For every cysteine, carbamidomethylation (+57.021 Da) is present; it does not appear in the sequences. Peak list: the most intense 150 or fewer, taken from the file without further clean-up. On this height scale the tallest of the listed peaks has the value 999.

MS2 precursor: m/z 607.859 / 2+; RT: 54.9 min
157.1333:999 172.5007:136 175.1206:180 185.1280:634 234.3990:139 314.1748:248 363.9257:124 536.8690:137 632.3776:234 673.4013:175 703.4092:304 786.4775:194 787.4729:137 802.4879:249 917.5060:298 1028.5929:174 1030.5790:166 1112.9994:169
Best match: ALLDVAGVTVTR
Estimated probability: 0.99
Cleavages seen: 6 of 11; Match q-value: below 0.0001; Measured neutral mass: 1213.703 Da; Order not shown by the fragments: A1-L2, G7-T11
Matched peaks:
a2	157.13
b2	185.13
y7	703.41
y9	917.51
y8	802.49
y6	632.38
y1	175.12
y10	1030.58

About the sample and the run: Species of origin: Mycobacterium tuberculosis. The sample: material: cells; medium: Middlebrook 7H9 with OADC; extract: whole-cell lysate, in-gel trypsin digest. Cleavage enzyme: trypsin. What were the spectra measured on? Q Exactive.